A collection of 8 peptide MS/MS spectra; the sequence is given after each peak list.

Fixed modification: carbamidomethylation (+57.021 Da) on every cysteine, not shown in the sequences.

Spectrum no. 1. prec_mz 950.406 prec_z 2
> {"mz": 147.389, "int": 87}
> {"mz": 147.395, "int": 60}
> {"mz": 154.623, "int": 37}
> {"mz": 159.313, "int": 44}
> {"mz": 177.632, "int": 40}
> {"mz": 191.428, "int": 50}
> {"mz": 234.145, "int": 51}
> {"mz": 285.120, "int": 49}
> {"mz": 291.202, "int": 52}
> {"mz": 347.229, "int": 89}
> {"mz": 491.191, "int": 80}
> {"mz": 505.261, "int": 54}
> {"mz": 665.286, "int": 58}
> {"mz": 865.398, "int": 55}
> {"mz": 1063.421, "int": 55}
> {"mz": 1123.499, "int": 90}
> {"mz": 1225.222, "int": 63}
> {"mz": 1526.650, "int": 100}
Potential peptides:
#1 NSTAGSCVEESLCEAASK (prob. 0.90)
Mods: only the fixed ones
Residues whose order the peaks leave open: N1-A4, G5-V8, S11-L12, E14-A16, S17-K18
Peak assignments: y2 234.145, b3-H2O 285.120, y5 505.261, y6 665.286, y8 865.398, y10 1123.499, y14 1526.650

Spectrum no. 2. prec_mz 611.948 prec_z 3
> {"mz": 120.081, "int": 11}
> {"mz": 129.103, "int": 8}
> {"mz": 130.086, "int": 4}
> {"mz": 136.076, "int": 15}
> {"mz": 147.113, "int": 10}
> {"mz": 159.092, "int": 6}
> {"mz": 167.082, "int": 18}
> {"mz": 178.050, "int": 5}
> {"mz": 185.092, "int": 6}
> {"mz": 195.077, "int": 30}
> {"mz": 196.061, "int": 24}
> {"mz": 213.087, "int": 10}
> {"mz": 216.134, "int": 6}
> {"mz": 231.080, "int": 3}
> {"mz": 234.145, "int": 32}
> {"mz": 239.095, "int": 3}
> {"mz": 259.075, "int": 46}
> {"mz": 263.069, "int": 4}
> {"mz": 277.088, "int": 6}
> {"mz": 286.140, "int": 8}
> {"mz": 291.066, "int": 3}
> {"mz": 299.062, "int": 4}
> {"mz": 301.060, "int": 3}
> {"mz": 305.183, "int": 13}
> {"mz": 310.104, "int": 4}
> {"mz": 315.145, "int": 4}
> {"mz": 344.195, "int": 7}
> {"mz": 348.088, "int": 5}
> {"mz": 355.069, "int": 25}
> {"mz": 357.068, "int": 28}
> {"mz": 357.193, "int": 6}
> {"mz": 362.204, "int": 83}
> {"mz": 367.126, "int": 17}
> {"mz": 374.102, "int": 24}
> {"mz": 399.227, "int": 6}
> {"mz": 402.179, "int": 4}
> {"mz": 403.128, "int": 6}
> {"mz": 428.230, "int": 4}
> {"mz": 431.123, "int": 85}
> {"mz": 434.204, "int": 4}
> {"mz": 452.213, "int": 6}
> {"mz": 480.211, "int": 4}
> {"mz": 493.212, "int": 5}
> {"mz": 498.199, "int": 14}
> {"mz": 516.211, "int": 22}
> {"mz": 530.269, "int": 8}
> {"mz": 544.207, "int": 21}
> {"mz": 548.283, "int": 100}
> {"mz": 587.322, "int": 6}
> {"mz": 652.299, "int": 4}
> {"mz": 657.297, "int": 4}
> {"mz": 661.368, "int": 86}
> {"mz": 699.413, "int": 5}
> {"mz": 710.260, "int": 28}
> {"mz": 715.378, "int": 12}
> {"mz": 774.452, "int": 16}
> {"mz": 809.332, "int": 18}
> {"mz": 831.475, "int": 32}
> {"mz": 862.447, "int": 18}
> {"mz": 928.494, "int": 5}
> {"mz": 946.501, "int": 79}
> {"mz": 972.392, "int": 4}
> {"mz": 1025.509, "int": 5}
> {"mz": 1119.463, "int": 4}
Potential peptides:
#1 KVDPFQFYVGCCEGK (prob. 0.90)
Mods: only the fixed ones
Residues whose order the peaks leave open: K1-F5, G10-C11, C12-G14
Peak assignments: imm. F 120.081, y1-H2O 129.103, y1-NH3 130.086, imm. Y 136.076, y1 147.113, y4 493.212, b5 587.322, y6 710.260, b6 715.378, y7 809.332, b7 862.447, y8 972.392, b8 1025.509, y9 1119.463

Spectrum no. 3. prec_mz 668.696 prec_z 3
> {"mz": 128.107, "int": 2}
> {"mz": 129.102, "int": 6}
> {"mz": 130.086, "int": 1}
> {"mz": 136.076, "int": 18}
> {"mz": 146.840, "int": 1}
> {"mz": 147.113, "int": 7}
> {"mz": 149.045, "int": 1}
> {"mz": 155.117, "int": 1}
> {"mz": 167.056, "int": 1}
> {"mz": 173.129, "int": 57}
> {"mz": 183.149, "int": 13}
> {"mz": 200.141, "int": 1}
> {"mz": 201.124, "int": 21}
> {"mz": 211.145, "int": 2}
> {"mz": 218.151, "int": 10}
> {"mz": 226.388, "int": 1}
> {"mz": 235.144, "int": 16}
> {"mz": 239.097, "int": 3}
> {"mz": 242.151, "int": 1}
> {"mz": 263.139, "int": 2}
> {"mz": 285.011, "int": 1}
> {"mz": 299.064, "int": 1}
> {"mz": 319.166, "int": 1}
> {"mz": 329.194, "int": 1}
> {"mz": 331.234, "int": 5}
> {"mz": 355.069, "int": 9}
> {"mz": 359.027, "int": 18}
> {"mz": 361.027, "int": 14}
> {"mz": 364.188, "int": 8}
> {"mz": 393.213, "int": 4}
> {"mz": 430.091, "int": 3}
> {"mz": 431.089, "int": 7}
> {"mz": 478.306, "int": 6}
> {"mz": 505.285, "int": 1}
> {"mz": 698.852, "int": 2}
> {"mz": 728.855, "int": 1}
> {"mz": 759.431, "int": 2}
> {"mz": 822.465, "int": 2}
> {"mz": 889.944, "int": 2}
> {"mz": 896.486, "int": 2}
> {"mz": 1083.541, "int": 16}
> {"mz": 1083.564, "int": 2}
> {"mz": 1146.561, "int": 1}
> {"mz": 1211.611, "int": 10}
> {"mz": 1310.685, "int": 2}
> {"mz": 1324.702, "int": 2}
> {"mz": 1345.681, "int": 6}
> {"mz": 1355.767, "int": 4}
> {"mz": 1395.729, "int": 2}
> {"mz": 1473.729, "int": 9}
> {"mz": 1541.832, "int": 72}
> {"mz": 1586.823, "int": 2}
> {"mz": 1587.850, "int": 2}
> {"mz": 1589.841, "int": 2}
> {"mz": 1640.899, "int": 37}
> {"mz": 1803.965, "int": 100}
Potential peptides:
#1 TVYVGENRPISESLQIAK (prob. 0.90)
Mods: none
Residues whose order the peaks leave open: T1-V2, G5-E6, N7-E12, S13-Q15
Peak assignments: y1-H2O 129.102, y1-NH3 130.086, imm. Y 136.076, y1 147.113, a2 173.129, internal PI-CO 183.149, y2-H2O 200.141, b2 201.124, internal PI 211.145, y2 218.151, internal VY-CO 235.144, internal LQ 242.151, internal VY 263.139, y3 331.234, b3 364.188, b12 1345.681, y12 1355.767, y14 1541.832, y15 1640.899, y16 1803.965

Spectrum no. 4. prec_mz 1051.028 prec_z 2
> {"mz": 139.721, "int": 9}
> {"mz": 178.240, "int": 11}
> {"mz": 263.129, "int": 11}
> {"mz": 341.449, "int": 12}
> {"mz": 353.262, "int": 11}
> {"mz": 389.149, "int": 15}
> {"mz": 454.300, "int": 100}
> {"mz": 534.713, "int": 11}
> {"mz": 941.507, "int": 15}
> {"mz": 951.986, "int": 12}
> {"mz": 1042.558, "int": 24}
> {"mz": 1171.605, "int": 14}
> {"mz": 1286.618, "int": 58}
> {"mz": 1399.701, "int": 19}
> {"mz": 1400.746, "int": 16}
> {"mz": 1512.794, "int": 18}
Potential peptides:
#1 LSLDCLIDETGQSQSPPIK (prob. 0.90)
Mods: only the fixed ones
Residues whose order the peaks leave open: L1-C5, G11-S15, P16-K19
Peak assignments: internal LDC 389.149, y4 454.300, y9 941.507, y10 1042.558, y11 1171.605, y12 1286.618, y13 1399.701, y14 1512.794

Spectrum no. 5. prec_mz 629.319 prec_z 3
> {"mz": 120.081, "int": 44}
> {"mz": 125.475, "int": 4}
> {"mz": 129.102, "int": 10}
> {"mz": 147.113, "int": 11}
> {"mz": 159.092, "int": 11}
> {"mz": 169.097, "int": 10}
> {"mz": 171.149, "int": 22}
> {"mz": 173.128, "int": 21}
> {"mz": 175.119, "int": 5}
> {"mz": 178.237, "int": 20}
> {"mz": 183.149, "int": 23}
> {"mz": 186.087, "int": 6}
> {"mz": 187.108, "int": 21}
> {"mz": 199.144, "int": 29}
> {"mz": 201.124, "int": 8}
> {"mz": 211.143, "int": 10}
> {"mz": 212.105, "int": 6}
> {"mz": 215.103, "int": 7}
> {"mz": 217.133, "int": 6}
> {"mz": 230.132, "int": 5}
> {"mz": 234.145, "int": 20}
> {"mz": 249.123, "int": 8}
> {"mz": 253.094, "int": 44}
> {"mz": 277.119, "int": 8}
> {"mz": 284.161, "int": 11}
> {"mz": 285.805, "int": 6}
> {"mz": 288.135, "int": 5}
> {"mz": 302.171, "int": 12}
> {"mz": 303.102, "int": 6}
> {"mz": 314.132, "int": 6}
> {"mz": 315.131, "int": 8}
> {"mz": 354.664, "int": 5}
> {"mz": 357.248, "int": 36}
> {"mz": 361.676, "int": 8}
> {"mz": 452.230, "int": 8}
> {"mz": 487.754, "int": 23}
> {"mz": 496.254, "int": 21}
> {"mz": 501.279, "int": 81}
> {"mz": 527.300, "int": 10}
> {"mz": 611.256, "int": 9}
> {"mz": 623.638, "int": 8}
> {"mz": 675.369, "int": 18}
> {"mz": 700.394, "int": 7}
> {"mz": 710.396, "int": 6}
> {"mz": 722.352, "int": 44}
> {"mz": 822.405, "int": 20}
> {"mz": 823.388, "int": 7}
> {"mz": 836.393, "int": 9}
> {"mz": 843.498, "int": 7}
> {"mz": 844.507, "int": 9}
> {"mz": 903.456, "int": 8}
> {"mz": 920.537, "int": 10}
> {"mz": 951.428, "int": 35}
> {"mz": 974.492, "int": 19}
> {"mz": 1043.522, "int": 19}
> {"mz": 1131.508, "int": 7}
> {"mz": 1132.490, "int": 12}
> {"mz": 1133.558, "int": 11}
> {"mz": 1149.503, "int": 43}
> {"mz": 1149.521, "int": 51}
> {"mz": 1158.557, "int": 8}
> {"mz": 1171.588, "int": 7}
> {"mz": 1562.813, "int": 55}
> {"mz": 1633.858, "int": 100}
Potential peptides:
#1 VVAWAPIPTDNPEYSAR (prob. 0.99)
Mods: none
Residues whose order the peaks leave open: A3-A5, P6-I7, P8-T9, P12-E13, Y14-A16
Peak assignments: imm. W 159.092, a2 171.149, y1 175.119, b2 199.144, y6^2+ 361.676, y4 496.254, b5 527.300, precursor-NH3^3+ 623.638, y6 722.352, y7 836.393, y8 951.428, y10-H2O 1131.508, y10-NH3 1132.490, y10 1149.521

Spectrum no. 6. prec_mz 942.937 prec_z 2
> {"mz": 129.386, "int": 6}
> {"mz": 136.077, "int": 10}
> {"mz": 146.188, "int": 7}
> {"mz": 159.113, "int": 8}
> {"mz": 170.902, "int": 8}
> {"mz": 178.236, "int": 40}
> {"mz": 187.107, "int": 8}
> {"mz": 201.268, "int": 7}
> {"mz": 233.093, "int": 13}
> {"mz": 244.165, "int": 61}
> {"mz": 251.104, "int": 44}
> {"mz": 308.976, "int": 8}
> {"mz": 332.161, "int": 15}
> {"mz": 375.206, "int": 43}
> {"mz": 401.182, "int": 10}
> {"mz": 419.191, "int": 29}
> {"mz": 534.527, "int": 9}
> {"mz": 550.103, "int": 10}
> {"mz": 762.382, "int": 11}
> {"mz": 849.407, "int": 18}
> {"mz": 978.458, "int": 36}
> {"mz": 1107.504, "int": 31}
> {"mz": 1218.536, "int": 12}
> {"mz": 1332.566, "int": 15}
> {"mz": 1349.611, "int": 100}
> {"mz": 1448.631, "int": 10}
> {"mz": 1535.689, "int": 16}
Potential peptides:
#1 YSVSVNQEESSGSGVMPK (prob. 0.99)
Mods: none
Residues whose order the peaks leave open: Y1-S2, S4-V5, N6-Q7, S11-V15, P17-K18
Peak assignments: imm. Y 136.077, internal SV-CO 159.113, internal SV 187.107, b2-H2O 233.093, y2 244.165, b2 251.104, b3-H2O 332.161, y3 375.206, b4-H2O 419.191, y8 762.382, y9 849.407, y10 978.458, y11 1107.504, y12-NH3 1218.536, y13-NH3 1332.566, y13 1349.611, y15 1535.689

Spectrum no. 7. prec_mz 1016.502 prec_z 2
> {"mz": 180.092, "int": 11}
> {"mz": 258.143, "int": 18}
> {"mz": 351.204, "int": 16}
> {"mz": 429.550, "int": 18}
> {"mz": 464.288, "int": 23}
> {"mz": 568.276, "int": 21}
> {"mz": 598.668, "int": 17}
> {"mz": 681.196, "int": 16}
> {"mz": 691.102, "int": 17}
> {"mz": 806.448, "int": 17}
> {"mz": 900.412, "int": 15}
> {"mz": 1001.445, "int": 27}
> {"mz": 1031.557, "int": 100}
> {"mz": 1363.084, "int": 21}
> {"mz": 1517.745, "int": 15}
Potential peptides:
#1 KEQEGEQATPQNLDLGFK (prob. 0.90)
Mods: none
Residues whose order the peaks leave open: K1-E2, Q3-E4, G5-A8, P10-Q11, N12-D14, G16-K18
Peak assignments: b2 258.143, y3 351.204, y4 464.288, internal PQNLD 568.276, y7 806.448, b8 900.412, b9 1001.445, y9 1031.557, y14 1517.745

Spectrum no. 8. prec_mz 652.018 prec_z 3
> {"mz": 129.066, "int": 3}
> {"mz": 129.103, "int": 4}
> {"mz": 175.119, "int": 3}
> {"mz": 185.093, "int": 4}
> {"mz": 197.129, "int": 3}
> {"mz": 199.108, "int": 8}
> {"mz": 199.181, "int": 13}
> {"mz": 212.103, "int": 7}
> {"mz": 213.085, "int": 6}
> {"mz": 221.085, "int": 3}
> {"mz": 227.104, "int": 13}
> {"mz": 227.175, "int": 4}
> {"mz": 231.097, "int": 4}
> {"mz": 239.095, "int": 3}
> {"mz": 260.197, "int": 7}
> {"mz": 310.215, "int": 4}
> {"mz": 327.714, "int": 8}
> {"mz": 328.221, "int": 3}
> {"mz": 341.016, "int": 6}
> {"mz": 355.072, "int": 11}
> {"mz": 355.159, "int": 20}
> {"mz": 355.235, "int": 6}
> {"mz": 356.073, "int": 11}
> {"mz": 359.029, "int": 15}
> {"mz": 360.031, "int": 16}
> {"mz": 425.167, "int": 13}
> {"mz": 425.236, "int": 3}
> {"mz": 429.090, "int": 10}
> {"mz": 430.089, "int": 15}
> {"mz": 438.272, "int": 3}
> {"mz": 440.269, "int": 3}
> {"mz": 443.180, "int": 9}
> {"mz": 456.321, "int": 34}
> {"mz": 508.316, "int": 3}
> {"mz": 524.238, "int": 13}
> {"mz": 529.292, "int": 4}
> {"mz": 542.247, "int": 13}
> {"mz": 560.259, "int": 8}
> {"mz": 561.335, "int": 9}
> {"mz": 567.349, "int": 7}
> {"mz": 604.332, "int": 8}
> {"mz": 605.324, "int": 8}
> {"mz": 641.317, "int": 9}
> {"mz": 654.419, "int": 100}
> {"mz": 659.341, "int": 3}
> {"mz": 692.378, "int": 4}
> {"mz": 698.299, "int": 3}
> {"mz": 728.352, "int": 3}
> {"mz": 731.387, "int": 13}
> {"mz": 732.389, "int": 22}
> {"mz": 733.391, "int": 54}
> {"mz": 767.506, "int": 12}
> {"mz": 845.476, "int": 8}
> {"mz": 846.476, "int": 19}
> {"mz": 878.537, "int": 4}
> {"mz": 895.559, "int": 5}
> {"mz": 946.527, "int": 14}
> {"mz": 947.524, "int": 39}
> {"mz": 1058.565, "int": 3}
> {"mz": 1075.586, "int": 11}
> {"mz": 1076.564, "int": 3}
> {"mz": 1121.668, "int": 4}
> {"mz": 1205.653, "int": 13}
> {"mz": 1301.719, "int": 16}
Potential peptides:
#1 ETETVVSSPEQIPTPVLK (prob. 0.90)
Mods: none
Residues whose order the peaks leave open: E1-T2, E3-V5, V6-S8, P9-E10, P13-T14, P15-V16, L17-K18
Peak assignments: y1-H2O 129.103, b2-H2O 213.085, b2 231.097, y2 260.197, internal PVL 310.215, y6^2+ 327.714, internal PEQ 355.159, b4-H2O 443.180, y4 456.321, internal PTPVL 508.316, b5-H2O 542.247, b5 560.259, y10^2+ 561.335, b6-H2O 641.317, y6 654.419, b7-H2O 728.352, y7 767.506, y8-NH3 878.537, y8 895.559, y10 1121.668

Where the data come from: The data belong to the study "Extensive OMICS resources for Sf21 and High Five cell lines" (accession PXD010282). The study's record names Spodoptera frugiperda and Trichoplusia ni. The peptides come from proteins digested with trypsin. The peak lists were processed by MaxQuant, which moves fragments of known charge to their 1+ m/z.